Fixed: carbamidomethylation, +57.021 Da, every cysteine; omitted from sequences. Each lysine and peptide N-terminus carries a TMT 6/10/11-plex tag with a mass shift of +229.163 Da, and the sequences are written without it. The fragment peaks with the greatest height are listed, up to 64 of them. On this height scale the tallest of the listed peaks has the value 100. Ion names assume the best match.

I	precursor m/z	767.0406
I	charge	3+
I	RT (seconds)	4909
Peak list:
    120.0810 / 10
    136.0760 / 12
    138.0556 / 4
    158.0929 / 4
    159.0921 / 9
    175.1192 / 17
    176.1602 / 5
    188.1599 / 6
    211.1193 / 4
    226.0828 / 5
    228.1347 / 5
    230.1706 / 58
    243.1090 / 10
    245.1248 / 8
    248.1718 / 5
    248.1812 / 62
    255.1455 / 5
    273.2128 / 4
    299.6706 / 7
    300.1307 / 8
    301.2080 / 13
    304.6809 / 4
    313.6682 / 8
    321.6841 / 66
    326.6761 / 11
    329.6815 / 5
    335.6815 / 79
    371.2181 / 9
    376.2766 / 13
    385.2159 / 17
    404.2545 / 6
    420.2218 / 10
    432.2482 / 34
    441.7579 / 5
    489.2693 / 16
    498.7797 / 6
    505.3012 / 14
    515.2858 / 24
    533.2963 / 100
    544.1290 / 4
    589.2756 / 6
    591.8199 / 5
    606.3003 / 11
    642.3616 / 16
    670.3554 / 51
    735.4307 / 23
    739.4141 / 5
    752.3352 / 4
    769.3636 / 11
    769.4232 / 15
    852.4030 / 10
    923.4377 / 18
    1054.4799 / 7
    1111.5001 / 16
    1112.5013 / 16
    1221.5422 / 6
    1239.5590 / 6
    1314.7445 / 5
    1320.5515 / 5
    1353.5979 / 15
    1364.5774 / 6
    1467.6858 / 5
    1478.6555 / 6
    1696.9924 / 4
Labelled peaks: 175.12 y1; 420.22 y4; 606.30 y5; 769.36 y6; 301.21 b1; 432.25 b2; 533.30 b3; 670.36 b4; 335.68 b4(2+); 769.42 b5; 385.22 b5(2+); 441.76 b6(2+); 498.78 b7(2+); 158.09 y1-17; 245.12 y2-17; 589.28 y5-17; 752.34 y6-17; 1111.50 y10-64; 1239.56 y11-64; 1353.60 y12-64; 515.29 b3-18; 326.68 b4-18(2+); 1054.48 b17-17(2+); 273.21 a1; 404.25 a2; 505.30 a3; 642.36 a4; 228.13 int. IN; 243.11 int. NQ; 300.13 int. NQG; 136.08 Y immonium; 159.09 W immonium; 230.17 whole tag; 1112.50 y10-64+i
Candidate sequences: {"AMTHVINQGM(ox)AMYWGTSR": 0.65, "AMTHVINQGMAM(ox)YWGTSR": 0.30}
The fragments leave the site open.

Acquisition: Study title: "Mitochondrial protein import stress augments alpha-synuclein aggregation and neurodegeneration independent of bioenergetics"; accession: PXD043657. Source species: Mus musculus. Recorded for this sample: material: spinal cord, Triton X-100 insoluble fraction; extract: 0.5% Triton X-100 insoluble fraction. enzyme=trypsin. Instrument: Orbitrap Fusion Lumos.